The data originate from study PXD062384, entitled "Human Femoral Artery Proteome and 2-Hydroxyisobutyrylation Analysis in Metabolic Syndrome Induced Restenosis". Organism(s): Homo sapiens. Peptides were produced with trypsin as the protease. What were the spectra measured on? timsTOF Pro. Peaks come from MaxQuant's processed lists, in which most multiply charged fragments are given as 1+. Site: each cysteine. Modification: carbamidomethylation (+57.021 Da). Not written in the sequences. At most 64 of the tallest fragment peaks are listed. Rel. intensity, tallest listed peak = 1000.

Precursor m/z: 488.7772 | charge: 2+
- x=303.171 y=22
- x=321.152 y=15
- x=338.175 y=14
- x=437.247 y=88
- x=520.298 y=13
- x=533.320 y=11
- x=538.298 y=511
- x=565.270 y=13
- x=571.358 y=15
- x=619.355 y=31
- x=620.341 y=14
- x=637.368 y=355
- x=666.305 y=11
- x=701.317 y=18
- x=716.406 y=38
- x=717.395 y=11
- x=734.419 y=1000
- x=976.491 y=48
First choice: EIPVTVYR (99%)
Mods: none; Chemical formula: C45H73N11O13; Precursor error: +0.9 ppm; Explained intensity: 93%; Cleavages seen: 4 of 7; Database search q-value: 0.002; Protein match: Isoform 3 of Periostin (POSTN, Q15063-3); Location: 663-670; Protein's organism: Homo sapiens; Measured neutral mass: 975.540 Da
Assignments: 437.247 (y3 +VYR), 538.298 (y4 +T), 637.368 (y5 +V), 734.419 (y6 +P), 321.152 (y2-NH3), 520.298 (y4-H2O), 619.355 (y5-H2O), 620.341 (y5-NH3), 716.406 (y6-H2O), 717.395 (y6-NH3)